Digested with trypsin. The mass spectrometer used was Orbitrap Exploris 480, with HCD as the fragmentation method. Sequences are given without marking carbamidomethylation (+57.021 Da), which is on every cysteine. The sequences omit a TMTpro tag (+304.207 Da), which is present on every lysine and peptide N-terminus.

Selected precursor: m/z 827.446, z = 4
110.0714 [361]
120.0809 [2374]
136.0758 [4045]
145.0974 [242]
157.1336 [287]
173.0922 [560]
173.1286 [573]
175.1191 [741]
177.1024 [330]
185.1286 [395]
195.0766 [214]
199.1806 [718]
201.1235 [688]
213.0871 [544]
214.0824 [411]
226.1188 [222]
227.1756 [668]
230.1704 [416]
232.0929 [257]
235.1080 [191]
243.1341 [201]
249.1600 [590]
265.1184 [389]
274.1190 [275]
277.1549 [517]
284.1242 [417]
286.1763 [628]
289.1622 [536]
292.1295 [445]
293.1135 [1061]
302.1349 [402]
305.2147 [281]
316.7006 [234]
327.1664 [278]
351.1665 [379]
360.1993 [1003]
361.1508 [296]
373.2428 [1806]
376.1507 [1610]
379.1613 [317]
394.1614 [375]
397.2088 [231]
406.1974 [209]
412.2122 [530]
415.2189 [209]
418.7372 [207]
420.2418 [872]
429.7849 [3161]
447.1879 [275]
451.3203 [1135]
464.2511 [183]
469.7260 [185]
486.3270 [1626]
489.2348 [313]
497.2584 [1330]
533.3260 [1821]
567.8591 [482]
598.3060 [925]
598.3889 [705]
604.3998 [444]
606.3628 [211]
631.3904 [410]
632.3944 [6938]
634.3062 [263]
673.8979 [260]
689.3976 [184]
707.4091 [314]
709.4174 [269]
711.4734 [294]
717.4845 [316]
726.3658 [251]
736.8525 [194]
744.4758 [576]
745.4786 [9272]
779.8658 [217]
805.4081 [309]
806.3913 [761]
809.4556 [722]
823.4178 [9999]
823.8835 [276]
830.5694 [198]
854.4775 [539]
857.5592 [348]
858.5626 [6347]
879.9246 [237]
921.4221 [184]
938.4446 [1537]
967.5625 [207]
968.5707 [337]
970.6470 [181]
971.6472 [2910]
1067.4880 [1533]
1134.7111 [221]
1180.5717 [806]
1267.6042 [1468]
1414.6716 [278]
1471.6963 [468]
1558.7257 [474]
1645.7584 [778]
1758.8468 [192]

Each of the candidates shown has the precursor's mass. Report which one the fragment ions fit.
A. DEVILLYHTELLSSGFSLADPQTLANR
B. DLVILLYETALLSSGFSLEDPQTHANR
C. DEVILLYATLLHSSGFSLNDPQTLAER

B
The number of matched b and y ions is 4 for A, 28 for B and 4 for C.

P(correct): 99%
Annotated peaks:
175.1191 → y1 +R
289.1622 → y2 +N
360.1993 → y3 +A
497.2584 → y4 +H
598.3060 → y5 +T
726.3658 → y6 +Q
823.4178 → y7 +P
412.2122 → y7^2
938.4446 → y8 +D
469.7260 → y8^2
1067.4880 → y9 +E
1180.5717 → y10 +L
1267.6042 → y11 +S
634.3062 → y11^2
1414.6716 → y12 +F
1471.6963 → y13 +G
1558.7257 → y14 +S
779.8658 → y14^2
1645.7584 → y15 +S
1758.8468 → y16 +L
879.9246 → y16^2
420.2418 → b1 +D
533.3260 → b2 +L
632.3944 → b3 +V
745.4786 → b4 +I
858.5626 → b5 +L
971.6472 → b6 +L
1134.7111 → b7 +Y
805.4081 → y7-H2O
806.3913 → y7-NH3
921.4221 → y8-NH3
604.3998 → a3
717.4845 → a4
830.5694 → a5
145.0974 → int(TA-CO)
157.1336 → int(AL-CO)
173.0922 → int(TA)
173.1286 → int(LS-CO)
185.1286 → int(AL)
199.1806 → int(IL-CO)
201.1235 → int(LS)
213.0871 → int(DP)
214.0824 → int(SSG-H2O)
226.1188 → int(PQ)
227.1756 → int(IL)
232.0929 → int(SSG)
235.1080 → int(FS)
243.1341 → int(LE)
249.1600 → int(LY-CO)
265.1184 → int(YE-CO)
274.1190 → int(SGF-H2O)
277.1549 → int(LY)
284.1242 → int(ETA-H2O)
286.1763 → int(TAL)
292.1295 → int(SGF)
293.1135 → int(YE)
302.1349 → int(ETA)
327.1664 → int(PQT)
376.1507 → int(YET-H2O)
379.1613 → int(SSGF)
394.1614 → int(YET)
406.1974 → int(LYE)
415.2189 → int(ETAL)
110.0714 → H immonium
120.0809 → F immonium
136.0758 → Y immonium
305.2147 → tag ion